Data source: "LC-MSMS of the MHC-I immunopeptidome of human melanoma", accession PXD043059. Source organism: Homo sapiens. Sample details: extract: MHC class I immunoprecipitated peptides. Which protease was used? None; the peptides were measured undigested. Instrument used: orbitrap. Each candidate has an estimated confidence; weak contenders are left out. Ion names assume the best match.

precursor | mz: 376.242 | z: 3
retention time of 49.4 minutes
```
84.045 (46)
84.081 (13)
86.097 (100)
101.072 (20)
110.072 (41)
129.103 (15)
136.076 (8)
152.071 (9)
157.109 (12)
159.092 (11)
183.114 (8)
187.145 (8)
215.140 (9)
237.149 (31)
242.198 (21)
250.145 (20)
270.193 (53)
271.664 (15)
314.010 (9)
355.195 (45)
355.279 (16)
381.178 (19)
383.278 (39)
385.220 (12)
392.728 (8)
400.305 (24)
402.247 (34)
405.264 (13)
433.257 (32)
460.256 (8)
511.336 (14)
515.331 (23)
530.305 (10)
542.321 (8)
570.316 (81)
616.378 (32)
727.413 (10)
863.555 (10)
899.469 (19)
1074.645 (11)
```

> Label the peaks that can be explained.
- y3, 402.247
- y4, 515.331
- y5, 616.378
- b2, 270.193
- b3, 383.278
- b4, 511.336
- y3-NH3, 385.220
- y6-NH3, 727.413
- b7-H2O, 863.555
- a2, 242.198
- a3, 355.279
- imm(Q-NH3), 84.045
- imm(L/I), 86.097
- imm(Q), 101.072

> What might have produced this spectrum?
#1 RILQTIRQV (confidence 99%)

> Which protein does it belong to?
LYR motif-containing protein 2 (LYRM2, Q9NU23), residues 28 to 36.

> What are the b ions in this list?
b2, b3 and b4.

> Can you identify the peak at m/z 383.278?
The ion at m/z 383.278 is b3, corresponding to the first 3 residues (RIL), charge 1+.